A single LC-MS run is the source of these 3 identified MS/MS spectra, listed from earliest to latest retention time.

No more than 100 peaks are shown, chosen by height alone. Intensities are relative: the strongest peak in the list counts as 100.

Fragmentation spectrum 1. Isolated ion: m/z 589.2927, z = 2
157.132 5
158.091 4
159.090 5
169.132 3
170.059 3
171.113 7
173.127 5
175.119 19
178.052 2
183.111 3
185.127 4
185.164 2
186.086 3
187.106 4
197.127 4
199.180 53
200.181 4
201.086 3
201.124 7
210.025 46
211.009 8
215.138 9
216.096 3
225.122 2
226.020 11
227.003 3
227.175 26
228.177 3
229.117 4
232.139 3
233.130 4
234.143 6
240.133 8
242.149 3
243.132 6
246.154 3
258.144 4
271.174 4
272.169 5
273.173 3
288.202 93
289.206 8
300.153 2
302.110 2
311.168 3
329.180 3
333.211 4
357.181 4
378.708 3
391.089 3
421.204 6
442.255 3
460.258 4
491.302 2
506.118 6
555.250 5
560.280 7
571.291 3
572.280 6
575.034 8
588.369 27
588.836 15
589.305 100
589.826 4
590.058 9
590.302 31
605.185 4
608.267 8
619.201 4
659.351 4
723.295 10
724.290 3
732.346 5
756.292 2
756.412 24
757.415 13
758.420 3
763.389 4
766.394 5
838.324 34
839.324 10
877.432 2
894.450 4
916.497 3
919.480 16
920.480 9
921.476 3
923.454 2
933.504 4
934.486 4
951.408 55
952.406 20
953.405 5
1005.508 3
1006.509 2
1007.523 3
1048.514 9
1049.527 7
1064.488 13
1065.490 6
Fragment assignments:
234.143: y2 +SK
333.211: y3 +V
608.267: y5 +C(cam)D
723.295: y6 +D
838.324: y7 +D
951.408: y8 +I
1064.488: y9 +L
227.175: b2 +IL
199.180: a2
391.089: int. DDC(cam)
506.118: int. DDC(cam)D
200.181: a2 iso1
228.177: b2 iso1
839.324: y7 iso1
952.406: y8 iso1
953.405: y8 iso2
1065.490: y9 iso1
Candidates:
1) ILIDDC(cam)DVSK (confident)

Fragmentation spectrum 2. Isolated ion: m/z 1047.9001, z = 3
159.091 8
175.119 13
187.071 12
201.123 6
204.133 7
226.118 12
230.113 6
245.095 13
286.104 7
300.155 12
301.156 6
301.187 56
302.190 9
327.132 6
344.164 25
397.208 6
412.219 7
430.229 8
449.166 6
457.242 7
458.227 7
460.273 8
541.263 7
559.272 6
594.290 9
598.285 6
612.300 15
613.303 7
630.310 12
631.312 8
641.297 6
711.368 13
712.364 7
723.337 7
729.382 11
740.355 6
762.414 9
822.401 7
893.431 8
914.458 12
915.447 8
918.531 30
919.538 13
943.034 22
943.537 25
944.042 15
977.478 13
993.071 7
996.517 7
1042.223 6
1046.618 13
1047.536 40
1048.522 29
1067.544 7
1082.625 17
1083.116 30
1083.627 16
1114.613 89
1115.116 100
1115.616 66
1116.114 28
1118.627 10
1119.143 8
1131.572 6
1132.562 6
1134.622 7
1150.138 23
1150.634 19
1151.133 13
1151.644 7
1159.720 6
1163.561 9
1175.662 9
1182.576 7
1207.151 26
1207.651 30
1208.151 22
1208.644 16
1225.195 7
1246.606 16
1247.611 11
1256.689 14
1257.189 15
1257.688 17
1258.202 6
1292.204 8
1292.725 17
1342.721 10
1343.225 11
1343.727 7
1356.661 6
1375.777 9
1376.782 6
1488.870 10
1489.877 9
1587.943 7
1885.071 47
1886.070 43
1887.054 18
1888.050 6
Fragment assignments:
460.273: y4
918.531: y8
1159.720: y10 +LK
1375.777: y12 +SE
1488.870: y13 +L
1587.943: y14 +V
1885.071: y17 +PAE
943.034: y17^2
1114.613: y20^2 +PM(ox)V
1150.138: y21^2 +A
1207.151: y22^2 +N
1256.689: y23^2 +V
1292.204: y24^2 +A
1342.721: y25^2 +T
187.071: b2 +GE
300.155: b3 +L
458.227: b5 +SA
559.272: b6 +T
630.310: b7 +A
729.382: b8 +V
914.458: b10 +NA
541.263: b6-18
612.300: b7-18
711.368: b8-18
430.229: a5
1042.223: p-17^3
201.123: int. LS
245.095: int. PM(ox)
344.164: int. PM(ox)V
397.208: int. VPAE
641.297: int. PM(ox)VPAE
613.303: b7-18 iso1
631.312: b7 iso1
919.538: y8 iso1
943.537: y17^2 iso1
944.042: y17^2 iso2
1115.116: y20^2 iso1
1115.616: y20^2 iso2
1116.114: y20^2 iso3
1150.634: y21^2 iso1
1151.133: y21^2 iso2
1151.644: y21^2 iso3
1207.651: y22^2 iso1
1208.151: y22^2 iso2
1208.644: y22^2 iso3
1257.189: y23^2 iso1
1257.688: y23^2 iso2
1343.225: y25^2 iso1
1343.727: y25^2 iso2
1376.782: y12 iso1
1489.877: y13 iso1
1886.070: y17 iso1
Candidates:
1) GELSATAVNAPM(ox)VPAEVLSELKPYVVLAEK (confident)

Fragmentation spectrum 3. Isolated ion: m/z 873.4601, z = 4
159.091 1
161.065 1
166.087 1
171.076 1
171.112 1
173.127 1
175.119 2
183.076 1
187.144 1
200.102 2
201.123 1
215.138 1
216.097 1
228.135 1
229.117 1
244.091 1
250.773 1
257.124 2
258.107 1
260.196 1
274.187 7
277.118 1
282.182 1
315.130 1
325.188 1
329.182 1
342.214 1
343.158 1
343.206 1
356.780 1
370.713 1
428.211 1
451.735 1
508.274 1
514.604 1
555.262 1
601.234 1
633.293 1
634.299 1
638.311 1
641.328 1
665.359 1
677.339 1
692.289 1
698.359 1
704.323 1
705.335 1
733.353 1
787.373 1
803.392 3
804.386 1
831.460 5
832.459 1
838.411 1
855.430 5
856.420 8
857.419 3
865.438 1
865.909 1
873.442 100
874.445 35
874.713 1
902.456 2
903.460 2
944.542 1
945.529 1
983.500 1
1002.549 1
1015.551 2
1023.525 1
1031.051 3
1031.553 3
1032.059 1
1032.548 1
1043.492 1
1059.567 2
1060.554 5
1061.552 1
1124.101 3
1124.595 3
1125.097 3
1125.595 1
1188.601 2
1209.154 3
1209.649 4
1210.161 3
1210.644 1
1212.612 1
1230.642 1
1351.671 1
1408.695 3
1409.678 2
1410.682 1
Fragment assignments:
260.196: y2 +LK
187.144: y3^2 +I
831.460: y7
944.542: y8 +I
1059.567: y9 +D
1188.601: y10 +E
1351.671: y11 +Y
1408.695: y12 +G
277.118: b2 +FE
704.323: b6
803.392: b7 +V
902.456: b8 +V
1015.551: b9 +L
1230.642: b11 +SQ
1212.612: b11-18
315.130: int. GEQ
329.182: int. LSQ
343.158: int. NEV
428.211: int. GEQI
832.459: y7 iso1
903.460: b8 iso1
Candidates:
1) FEGEQIVVLSQVLANEVNIGYEDISNEQILK (fairly confident)

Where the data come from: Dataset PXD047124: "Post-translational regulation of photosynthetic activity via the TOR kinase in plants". Sample: Nicotiana benthamiana. Sample details: material: leaf; treatment: biotin labelling; time: 2 h; extract: streptavidin enrichment of biotinylated proteins. Protease used: trypsin. How were the spectra acquired? On Q Exactive, using HCD.